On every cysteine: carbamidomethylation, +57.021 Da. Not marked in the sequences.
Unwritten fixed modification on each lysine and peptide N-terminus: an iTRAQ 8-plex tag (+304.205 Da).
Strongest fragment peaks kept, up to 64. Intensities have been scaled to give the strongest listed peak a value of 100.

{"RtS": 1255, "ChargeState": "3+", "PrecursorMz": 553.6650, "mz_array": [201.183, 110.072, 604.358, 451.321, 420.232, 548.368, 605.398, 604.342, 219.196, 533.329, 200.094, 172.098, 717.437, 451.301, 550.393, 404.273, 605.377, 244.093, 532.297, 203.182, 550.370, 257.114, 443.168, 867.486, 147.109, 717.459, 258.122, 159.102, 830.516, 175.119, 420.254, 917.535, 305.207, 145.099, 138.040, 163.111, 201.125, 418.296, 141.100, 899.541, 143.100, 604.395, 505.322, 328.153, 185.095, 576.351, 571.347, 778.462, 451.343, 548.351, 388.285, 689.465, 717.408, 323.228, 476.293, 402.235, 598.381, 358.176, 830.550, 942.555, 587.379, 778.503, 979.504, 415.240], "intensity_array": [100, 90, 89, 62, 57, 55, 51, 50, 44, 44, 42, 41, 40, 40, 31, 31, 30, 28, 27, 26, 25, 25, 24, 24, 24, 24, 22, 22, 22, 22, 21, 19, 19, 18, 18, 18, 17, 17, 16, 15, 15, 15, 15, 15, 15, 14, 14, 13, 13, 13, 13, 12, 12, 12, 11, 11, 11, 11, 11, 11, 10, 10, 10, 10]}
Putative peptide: DLALLSHGPK (confident)
PTMs: only the fixed ones; Monoisotopic mass: 1657.9977 Da; Backbone bonds with an ion: 9 of 9; Precursor neutral mass: 1657.973 Da; Order not shown by the fragments: none
Ions assigned:
110.072  immonium H
415.240  y5^2+
420.232  b1
451.321  y1
505.322  a2
533.329  b2
548.368  y2
576.351  a3
587.379  y3-18
604.358  b3
605.398  y3
717.437  b4
830.516  b5
899.541  b6-18
917.535  b6
942.555  y6

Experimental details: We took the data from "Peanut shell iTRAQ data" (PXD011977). The sample was obtained from Arachis hypogaea. The proteins were cleaved with trypsin. For these measurements the instrument was TripleTOF 5600.